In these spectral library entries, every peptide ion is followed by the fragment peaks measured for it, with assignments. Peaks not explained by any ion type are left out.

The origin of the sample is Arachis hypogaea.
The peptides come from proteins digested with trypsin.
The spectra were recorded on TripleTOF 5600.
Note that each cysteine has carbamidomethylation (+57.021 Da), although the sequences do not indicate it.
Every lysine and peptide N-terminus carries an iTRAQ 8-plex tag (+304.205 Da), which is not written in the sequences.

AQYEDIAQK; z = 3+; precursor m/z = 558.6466
348.258 7 a1
376.247 100 b1
408.138 21 internal-YED
451.322 60 y1
476.314 16 a2
504.297 79 y6²⁺
504.313 92 b2
561.365 17 y2-H2O
562.351 44 y2-NH3
579.369 25 y2
650.413 33 y3
667.371 26 b3
763.496 7 y4
796.426 11 b4
878.540 12 y5
893.445 9 b5-H2O
911.436 99 b5
1095.551 7 b7
Estimated probability: 99%

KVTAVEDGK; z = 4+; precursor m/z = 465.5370
344.145 2 internal-VED
451.315 23 y1
508.338 43 y2
605.356 4 y3-H2O
623.369 34 y3
709.505 8 a1
734.407 14 y4-H2O
735.393 2 y4-NH3
737.503 100 b1
752.414 14 y4
808.573 14 a2
836.573 40 b2
909.620 7 a3
919.612 61 b3-H2O
937.622 42 b3
980.668 16 a4
990.652 15 b4-H2O
1008.660 61 b4
1079.736 7 a5
1107.731 19 b5
1236.778 7 b6
1351.812 3 b7
Estimated probability: 99%

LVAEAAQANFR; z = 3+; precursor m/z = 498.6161
158.093 8 y1-NH3
175.117 20 y1
271.142 9 internal-AAQ
305.157 12 y2-NH3
322.187 6 y2
390.295 16 a1
418.290 100 b1
419.209 11 y3-NH3
436.235 14 y3
507.273 22 y4
517.362 63 b2
588.396 34 b3
618.296 11 y5-NH3
635.337 19 y5
706.365 21 y6
717.448 26 b4
777.396 14 y7
Estimated probability: 99%

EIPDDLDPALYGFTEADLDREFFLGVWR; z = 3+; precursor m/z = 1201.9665
136.073 3 imm(Y)
158.090 3 y1-NH3
175.116 15 y1
328.113 12 internal-PDD
344.176 4 y2-NH3
361.202 4 y2
406.258 7 a1
434.257 100 b1
441.199 4 internal-IPDD
502.270 3 internal-PALYG
517.296 5 y4
519.348 12 a2
547.342 43 b2
556.224 9 internal-PDDLD
630.362 4 y5
760.411 2 y6-NH3
777.455 4 y6
874.446 7 b5
924.508 5 y7
1053.544 2 y8
1102.534 4 y18-NH3²⁺
1102.576 14 b7
1191.661 3 y9-H2O
1192.638 3 y9-NH3
1209.662 5 y9
1242.645 3 y21-H2O²⁺
1365.688 3 y23²⁺
1365.729 2 b10-H2O
1420.739 4 y11-NH3
1423.216 4 y24²⁺
1437.754 8 y11
1623.848 5 y13
Estimated probability: 99%

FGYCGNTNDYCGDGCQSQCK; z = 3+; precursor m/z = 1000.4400
305.212 37 whole tag
424.281 22 a1
451.321 100 y1
452.275 100 b1
509.307 56 b2
644.383 54 a3
672.356 24 b3
739.413 24 y3
826.429 89 y4
832.406 31 b4
889.424 18 b5
937.469 24 y5-NH3
1003.461 42 b6
1114.546 18 y6
Estimated probability: 99%

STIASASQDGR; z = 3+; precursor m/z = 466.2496
475.234 60 y4
475.281 100 b2-H2O
562.269 91 y5
606.376 73 b3
633.284 33 y6
720.328 93 y7
773.367 19 y8-H2O
791.372 60 y8
Estimated probability: 98%